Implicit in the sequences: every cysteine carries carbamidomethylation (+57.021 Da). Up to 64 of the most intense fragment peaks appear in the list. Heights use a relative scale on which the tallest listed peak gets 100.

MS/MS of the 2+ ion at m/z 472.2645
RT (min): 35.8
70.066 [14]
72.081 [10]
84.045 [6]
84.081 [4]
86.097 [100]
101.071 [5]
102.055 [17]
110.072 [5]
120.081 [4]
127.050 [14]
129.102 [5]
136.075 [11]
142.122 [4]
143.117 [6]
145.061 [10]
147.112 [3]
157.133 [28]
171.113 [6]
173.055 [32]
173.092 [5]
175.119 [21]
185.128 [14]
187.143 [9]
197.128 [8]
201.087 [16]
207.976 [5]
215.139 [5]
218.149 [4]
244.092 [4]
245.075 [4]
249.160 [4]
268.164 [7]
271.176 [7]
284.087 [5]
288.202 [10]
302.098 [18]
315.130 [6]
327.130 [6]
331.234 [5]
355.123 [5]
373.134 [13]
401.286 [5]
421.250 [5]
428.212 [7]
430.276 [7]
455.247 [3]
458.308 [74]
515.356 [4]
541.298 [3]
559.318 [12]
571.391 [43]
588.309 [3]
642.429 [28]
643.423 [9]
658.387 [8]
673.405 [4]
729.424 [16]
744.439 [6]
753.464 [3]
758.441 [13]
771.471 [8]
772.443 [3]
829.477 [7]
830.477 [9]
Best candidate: GDEAIGIIR (high)
PTMs: none; Calculated monoisotopic mass: 942.5134 Da; Cleavages seen: 7 of 8; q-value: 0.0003; Source protein: NADH-flavin reductase (RAM_00405, A0A9R0U593); Taxon: Amycolatopsis mediterranei; Precursor neutral mass: 942.514 Da
Identified fragments:
- y1, 175.119
- y2, 288.202
- y3, 401.286
- y4, 458.308
- y5, 571.391
- y6, 642.429
- y7, 771.471
- b2, 173.055
- b3, 302.098
- b4, 373.134
- y2-NH3, 271.176
- y7-H2O, 753.464
- b3-H2O, 284.087
- b4-H2O, 355.123
- a2, 145.061
- int(IG-CO), 143.117
- int(IG), 171.113
- int(EA-CO), 173.092
- int(EA), 201.087
- int(DE), 245.075
- imm(E-H2O), 84.045
- imm(L/I), 86.097
- imm(E), 102.055
Probable co-eluting peptide: LADGAALLAK (2+, m/z 471.79): y1 147.112, b2 185.128, y2 218.149, y3 331.234, b5 428.212, y5 515.356, y8 758.441, y9 829.477

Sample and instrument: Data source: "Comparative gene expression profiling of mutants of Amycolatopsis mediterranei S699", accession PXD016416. Taxonomy: Amycolatopsis mediterranei S699. Sample conditions: material: cells. Protease for the digest: trypsin. The instrument was Q Exactive.